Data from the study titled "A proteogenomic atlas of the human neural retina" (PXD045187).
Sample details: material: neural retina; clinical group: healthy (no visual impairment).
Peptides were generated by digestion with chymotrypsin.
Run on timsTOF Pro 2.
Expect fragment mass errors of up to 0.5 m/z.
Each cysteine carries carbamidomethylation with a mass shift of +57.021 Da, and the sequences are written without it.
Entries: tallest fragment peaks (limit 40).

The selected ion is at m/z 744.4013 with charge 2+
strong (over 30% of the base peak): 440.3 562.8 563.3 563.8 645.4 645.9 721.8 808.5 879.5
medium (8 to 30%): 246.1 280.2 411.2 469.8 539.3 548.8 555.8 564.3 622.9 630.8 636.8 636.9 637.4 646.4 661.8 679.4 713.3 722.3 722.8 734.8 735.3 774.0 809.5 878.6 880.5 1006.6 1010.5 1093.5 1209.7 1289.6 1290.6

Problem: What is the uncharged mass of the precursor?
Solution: By the relation M = (m/z − 1.00728) × 2, M is 1486.788 Da.

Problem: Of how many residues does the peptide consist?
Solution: Its length is 13 residues.

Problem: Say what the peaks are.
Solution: 280.2: y2 +NF, 411.2: y3 +M, 1093.5: y9, 1289.6: y11 +PV, 645.4: y11(2+), 1006.6: b9, 539.3: b10(2+) +A, 661.8: b12(2+) +MN, 735.3: p-18(2+)

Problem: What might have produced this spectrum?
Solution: VVPVIRNVEAMNF (99%)

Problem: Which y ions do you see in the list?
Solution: y2, y3, y9 and y11.

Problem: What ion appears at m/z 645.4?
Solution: m/z 645.4 is y11(2+): the last 11 residues (PVIRNVEAMNF), charge 2+.

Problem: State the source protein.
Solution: Dihydrolipoyllysine-residue succinyltransferase component of 2-oxoglutarate dehydrogenase complex, mitochondrial (DLST, P36957), residues 328 to 340.